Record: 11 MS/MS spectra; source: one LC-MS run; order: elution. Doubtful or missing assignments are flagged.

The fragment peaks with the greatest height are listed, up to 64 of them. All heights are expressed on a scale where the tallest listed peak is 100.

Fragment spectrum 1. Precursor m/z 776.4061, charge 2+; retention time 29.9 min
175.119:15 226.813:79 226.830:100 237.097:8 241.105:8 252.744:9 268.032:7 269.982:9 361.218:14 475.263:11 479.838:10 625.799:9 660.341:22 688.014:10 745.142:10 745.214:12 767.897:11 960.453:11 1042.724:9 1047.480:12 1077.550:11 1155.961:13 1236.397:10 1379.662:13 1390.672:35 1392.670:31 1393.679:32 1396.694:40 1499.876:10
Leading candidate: (+304.21)-TVSGQN(+0.98)ANNSVR (favoured, 75%); else (+304.21)-TVSGQ(+0.98)NANNSVR (outside chance, 15%); else (+304.21)-TVSGQNAN(+0.98)NSVR (outside chance, 10%)
The peaks do not settle the modification site.
Peak labels (top candidate): {"175.12": "y_1", "361.22": "y_3", "475.26": "y_4", "660.34": "y_6", "767.90": "precursor-NH3^2+", "960.45": "y_9", "1047.48": "y_10", "1077.55": "b_8"}

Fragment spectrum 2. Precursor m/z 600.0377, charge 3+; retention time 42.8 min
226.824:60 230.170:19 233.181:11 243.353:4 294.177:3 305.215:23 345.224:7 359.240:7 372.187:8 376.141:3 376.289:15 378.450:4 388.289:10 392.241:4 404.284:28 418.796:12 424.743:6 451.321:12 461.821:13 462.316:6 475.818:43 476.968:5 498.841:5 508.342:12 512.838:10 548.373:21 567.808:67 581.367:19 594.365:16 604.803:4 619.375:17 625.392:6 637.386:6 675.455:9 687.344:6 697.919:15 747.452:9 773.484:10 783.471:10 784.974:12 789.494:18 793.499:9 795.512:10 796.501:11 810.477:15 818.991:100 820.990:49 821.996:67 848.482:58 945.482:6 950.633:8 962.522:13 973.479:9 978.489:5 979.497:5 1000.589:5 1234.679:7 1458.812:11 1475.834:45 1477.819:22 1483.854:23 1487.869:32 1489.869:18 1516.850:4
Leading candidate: (+304.21)-VK(+304.21)NPNT(+27.99)GK(+304.21) (probable, 90%)
Molecular formula: C61[13C]21H139N15[15N]6O22
Error: -1.0 ppm
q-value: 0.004
Peak labels: {"305.22": "whole tag", "376.29": "a_1", "404.28": "b_1", "418.80": "b_2^2+", "424.74": "y_5^2+", "451.32": "y_1", "475.82": "b_3^2+", "508.34": "y_2", "581.37": "b_5^2+", "594.37": "precursor-NH3^3+", "619.38": "y_3-H2O", "637.39": "y_3", "697.92": "y_7^2+", "848.48": "y_5", "950.63": "b_3", "962.52": "y_6"}

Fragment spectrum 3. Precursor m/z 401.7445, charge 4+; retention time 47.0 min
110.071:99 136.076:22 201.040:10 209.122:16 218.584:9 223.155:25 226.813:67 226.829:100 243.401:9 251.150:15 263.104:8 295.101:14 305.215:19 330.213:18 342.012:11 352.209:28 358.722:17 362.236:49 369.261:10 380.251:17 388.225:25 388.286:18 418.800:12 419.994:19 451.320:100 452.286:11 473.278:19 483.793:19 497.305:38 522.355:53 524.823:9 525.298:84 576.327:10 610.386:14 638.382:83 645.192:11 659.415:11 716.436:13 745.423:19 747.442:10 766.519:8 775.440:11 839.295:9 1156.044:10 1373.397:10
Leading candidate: (+304.21)-GYLHLGHAK(+304.21) (uncertain, 50%); else (+304.21)-GYLHIGHAK(+304.21) (uncertain, 50%)
Mass alone cannot separate the I and L versions.
Peak labels (top candidate): {"110.07": "immonium H", "136.08": "immonium Y", "223.16": "int(LH-CO)", "251.15": "int(LH)", "305.22": "whole tag", "330.21": "y_3^2+", "358.72": "y_4^2+", "362.24": "b_1", "388.23": "b_4^2+", "451.32": "y_1", "473.28": "b_6^2+", "483.79": "y_6^2+", "497.31": "a_2", "522.36": "y_2", "525.30": "b_2", "610.39": "a_3", "638.38": "b_3", "659.42": "y_3", "716.44": "y_4", "747.44": "a_4", "775.44": "b_4"}

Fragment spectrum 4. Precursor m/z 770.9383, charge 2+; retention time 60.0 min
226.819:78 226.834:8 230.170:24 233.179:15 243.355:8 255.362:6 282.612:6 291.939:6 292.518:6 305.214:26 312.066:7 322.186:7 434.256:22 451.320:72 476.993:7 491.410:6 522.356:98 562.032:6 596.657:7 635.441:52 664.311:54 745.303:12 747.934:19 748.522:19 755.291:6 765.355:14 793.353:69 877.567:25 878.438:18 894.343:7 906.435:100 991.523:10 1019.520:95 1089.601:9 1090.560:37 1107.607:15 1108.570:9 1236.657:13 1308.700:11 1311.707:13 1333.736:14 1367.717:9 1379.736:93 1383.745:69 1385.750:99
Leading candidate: (+304.21)-ES(+27.99)DELIAK(+304.21) (probable, 90%)
Molecular formula: C55[13C]14H115N11[15N]4O23
Error: -1.4 ppm
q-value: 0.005
Peak labels: {"305.21": "whole tag", "434.26": "b_1", "451.32": "y_1", "522.36": "y_2", "635.44": "y_3", "664.31": "b_3", "748.52": "y_4", "765.36": "a_4", "793.35": "b_4", "877.57": "y_5", "878.44": "a_5", "906.44": "b_5", "991.52": "a_6", "1019.52": "b_6", "1089.60": "y_7-H2O", "1090.56": "b_7"}

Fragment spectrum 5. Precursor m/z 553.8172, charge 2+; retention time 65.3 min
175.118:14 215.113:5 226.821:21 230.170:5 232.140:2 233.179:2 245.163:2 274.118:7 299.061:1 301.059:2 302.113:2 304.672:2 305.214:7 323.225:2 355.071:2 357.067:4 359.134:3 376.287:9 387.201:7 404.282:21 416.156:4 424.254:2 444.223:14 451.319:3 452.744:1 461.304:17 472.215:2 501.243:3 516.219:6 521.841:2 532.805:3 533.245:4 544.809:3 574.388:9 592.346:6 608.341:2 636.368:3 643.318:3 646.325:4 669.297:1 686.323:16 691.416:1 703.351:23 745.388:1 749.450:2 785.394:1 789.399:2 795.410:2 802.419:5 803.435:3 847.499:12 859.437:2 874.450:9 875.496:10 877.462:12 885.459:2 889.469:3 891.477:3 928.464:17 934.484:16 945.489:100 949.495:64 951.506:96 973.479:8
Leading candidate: (+304.21)-VGIN(-17.03)GFGR (uncertain, 60%); else other (uncertain, 40%)
Peak labels: {"175.12": "y_1", "215.11": "y_2-NH3", "232.14": "y_2", "302.11": "int(N(-17.03)GF)", "305.21": "whole tag", "359.13": "int(N(-17.03)GFG)", "376.29": "a_1", "404.28": "b_1", "461.30": "b_2", "516.22": "y_5-NH3", "533.25": "y_5", "544.81": "precursor-H2O^2+", "574.39": "b_3", "646.33": "y_6", "686.32": "y_7-NH3", "703.35": "y_7", "847.50": "a_6", "875.50": "b_6"}

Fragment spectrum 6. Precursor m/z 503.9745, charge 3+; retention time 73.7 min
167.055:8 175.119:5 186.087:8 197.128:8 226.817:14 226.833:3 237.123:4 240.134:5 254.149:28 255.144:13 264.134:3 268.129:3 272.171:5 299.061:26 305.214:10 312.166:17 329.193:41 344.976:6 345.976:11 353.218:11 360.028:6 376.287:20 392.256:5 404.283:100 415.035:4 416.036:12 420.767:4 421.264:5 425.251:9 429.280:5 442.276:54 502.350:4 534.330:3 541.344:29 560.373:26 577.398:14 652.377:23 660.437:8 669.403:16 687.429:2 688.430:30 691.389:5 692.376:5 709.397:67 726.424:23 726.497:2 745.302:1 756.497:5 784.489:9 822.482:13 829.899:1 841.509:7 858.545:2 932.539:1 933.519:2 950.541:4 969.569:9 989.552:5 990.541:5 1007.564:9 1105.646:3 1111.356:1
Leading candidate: no confident match

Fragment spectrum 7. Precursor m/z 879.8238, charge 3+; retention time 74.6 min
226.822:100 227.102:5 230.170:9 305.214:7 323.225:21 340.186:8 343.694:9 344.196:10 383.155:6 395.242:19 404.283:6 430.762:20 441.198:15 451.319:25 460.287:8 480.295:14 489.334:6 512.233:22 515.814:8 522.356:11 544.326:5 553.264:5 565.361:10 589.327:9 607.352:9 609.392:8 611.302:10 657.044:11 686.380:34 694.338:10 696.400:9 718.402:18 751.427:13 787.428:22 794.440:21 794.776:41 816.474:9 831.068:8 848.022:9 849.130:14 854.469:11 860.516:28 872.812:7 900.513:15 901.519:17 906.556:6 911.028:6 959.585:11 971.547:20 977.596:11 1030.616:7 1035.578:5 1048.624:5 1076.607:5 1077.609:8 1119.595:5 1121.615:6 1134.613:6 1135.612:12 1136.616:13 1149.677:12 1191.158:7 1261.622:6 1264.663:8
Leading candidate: (+304.21)-LATAAGAVAGGVAGQGVQSAMNK(+304.21) (probable, 90%)
Molecular formula: C100[13C]14H195N29[15N]4O35S
Error: -2.6 ppm
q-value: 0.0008
Peptide ends: one end was not made by the enzyme
Peak labels: {"305.21": "whole tag", "451.32": "y_1", "489.33": "b_2", "565.36": "y_2", "696.40": "y_3", "854.47": "y_5", "860.52": "b_7", "959.59": "b_8", "1030.62": "b_9"}

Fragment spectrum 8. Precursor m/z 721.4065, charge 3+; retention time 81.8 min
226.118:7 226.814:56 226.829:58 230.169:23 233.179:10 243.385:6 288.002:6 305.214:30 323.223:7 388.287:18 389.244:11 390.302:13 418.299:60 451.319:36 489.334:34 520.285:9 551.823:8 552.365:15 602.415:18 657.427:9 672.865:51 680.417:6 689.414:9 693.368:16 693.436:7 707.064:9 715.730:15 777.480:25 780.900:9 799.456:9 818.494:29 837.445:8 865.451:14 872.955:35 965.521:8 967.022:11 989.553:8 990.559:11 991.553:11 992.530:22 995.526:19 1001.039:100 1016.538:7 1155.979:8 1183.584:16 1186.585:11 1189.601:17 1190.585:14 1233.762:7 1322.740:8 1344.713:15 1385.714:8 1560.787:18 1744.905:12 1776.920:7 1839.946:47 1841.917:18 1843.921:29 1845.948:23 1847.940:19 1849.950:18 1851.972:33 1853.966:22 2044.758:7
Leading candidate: no reliable match

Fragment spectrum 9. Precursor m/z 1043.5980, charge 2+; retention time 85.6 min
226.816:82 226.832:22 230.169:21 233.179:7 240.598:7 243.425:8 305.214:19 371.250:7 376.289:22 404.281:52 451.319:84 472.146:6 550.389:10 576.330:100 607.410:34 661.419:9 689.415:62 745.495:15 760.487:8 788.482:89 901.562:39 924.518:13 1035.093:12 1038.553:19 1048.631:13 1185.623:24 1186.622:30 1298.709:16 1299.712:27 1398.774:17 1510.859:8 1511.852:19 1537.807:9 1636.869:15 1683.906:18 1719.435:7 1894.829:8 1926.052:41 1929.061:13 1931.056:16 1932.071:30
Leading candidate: (+304.21)-VGDIVIFND(-18.01)GYGVK(+304.21) (probable, 85%); else other (outside chance, 15%)
Molecular formula: C85[13C]14H154N18[15N]4O26
Error: +2.8 ppm
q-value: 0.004
Peak labels: {"305.21": "whole tag", "376.29": "a_1", "404.28": "b_1", "451.32": "y_1", "550.39": "y_2", "576.33": "b_3", "607.41": "y_3", "661.42": "a_4", "689.42": "b_4", "760.49": "a_5", "788.48": "b_5", "901.56": "b_6", "924.52": "y_6", "1035.09": "precursor-NH3^2+", "1038.55": "y_7", "1048.63": "b_7", "1185.62": "y_8", "1186.62": "y_8 isotope", "1298.71": "y_9", "1510.86": "y_11"}

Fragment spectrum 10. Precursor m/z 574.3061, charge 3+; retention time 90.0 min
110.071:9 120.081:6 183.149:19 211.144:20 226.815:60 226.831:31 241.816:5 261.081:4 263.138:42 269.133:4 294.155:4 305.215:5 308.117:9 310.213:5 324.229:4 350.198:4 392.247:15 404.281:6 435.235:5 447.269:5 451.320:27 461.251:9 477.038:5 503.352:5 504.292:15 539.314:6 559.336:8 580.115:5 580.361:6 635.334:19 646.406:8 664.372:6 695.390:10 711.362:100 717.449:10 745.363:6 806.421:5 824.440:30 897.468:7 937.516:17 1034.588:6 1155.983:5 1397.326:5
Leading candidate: (+304.21)-SFGDIPLVHGMPF (secure, 99%)
Molecular formula: C75[13C]7H122N16[15N]2O20S
Error: -0.8 ppm
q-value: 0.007
Peptide ends: one end was not made by the enzyme
Peak labels: {"110.07": "immonium H", "120.08": "immonium F", "263.14": "y_2", "294.16": "int(VHG)", "305.22": "whole tag", "310.21": "int(PLV)", "324.23": "int(IPL)", "392.25": "b_1", "447.27": "int(PLVH)", "504.29": "int(PLVHG)", "539.31": "b_2", "635.33": "int(PLVHGM)", "664.37": "b_10^2+", "711.36": "b_4", "824.44": "b_5", "897.47": "y_8", "1034.59": "b_7"}

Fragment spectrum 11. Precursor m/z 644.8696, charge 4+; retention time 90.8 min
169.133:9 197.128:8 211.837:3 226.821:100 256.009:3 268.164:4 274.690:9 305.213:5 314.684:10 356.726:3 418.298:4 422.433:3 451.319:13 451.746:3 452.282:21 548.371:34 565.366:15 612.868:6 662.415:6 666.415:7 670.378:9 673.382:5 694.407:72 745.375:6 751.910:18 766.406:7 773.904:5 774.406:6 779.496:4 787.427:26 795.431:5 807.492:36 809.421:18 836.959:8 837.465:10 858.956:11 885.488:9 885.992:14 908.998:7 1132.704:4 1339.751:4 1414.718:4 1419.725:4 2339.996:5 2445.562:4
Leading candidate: (+304.21)-FLELPVAYDATAVVVNPK(+304.21) plus a sodium ion in place of a proton (+21.982 Da), site not determined (probable, 90%)
Peak labels: {"169.13": "int(PV-CO)", "197.13": "int(PV)", "268.16": "int(PVA)", "274.69": "y_2^2+", "305.21": "whole tag", "451.32": "y_1", "452.28": "b_1", "548.37": "y_2", "565.37": "b_2", "662.42": "y_3", "666.42": "a_3", "670.38": "y_10^2+", "694.41": "b_3", "751.91": "y_11^2+", "779.50": "a_4", "787.43": "y_12^2+", "807.49": "b_4", "836.96": "y_13^2+", "837.47": "y_13^2+ isotope", "885.49": "y_14^2+", "885.99": "y_14^2+ isotope", "1339.75": "y_10"}

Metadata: Digestion: trypsin. The peptides were measured on Orbitrap Fusion Lumos.